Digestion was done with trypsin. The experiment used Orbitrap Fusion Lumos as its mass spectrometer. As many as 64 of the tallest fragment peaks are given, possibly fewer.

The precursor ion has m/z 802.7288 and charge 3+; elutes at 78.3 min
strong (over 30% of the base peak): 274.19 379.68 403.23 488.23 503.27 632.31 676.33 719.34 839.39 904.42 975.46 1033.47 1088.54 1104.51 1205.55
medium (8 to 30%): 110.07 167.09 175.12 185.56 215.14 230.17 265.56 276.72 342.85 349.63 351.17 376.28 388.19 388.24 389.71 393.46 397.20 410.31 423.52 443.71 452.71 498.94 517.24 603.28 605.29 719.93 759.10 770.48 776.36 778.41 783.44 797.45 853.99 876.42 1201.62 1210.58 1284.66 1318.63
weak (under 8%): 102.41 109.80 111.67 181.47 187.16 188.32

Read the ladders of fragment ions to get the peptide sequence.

The precursor, m/z 802.7288 with charge state 3+, has neutral mass 2405.165 Da.

y series, C-terminal residue first, counted from water plus a proton (19.018):
y1 175.12: +156.10 = R
y2 274.19: +99.07 = V
y3 403.23: +129.04 = E
y5 605.29: +202.06 = a mass that would fit A + M, or D + S
y6 676.33: +71.04 = A
y7 839.39: +163.06 = Y
y9 1033.47: +194.08 = a mass that would fit G + H
y10 1104.51: +71.04 = A
y11 1205.55: +101.04 = T
y12 1318.63: +113.08 = L/I
Remaining mass between the last y ion and MH+: 1087.54 = residues not identified by this step

b series | from N-terminus | start H+ (1.007):
b2 388.24: +387.23 = a mass that would fit A + S, or G + T, after taking off the terminal +229.16
b3 503.27: +115.03 = D
b4 632.31: +129.04 = E
b5 719.34: +87.03 = S
b6 776.36: +57.02 = G
b7 904.42: +128.06 = Q
b8 975.46: +71.04 = A
b9 1088.54: +113.08 = L/I
b10 1201.62: +113.08 = L/I

Reading, N- to C-terminus: <387.23>DESGQALLTA<194.08>YA<202.06>EVR (unresolved stretches are given as masses). Any L could be I.

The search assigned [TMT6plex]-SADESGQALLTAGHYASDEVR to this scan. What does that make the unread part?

[TMT6plex]-SA accounts for the 387.23 gap (calc. 387.232).
GH accounts for the 194.08 gap (calc. 194.080).
SD accounts for the 202.06 gap (calc. 202.059).
Its calculated mass is 2405.166 Da, and the precursor gives 2405.165.

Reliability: very high, 99%
Peak labels:
y1 +R 175.12
y2 +V 274.19
y3 +E 403.23
y5 +SD 605.29
y6 +A 676.33
y7 +Y 839.39
y9 +GH 1033.47
y9++ 517.24
y10 +A 1104.51
y11 +T 1205.55
y11++ 603.28
y12 +L 1318.63
b2 +[TMT6plex]-SA 388.24
b3 +D 503.27
b4 +E 632.31
b5 +S 719.34
b6 +G 776.36
b7 +Q 904.42
b8 +A 975.46
b9 +L 1088.54
b10 +L 1201.62
b11-H2O 1284.66
a7 876.42
internal LT 215.14
imm H 110.07
whole tag 230.17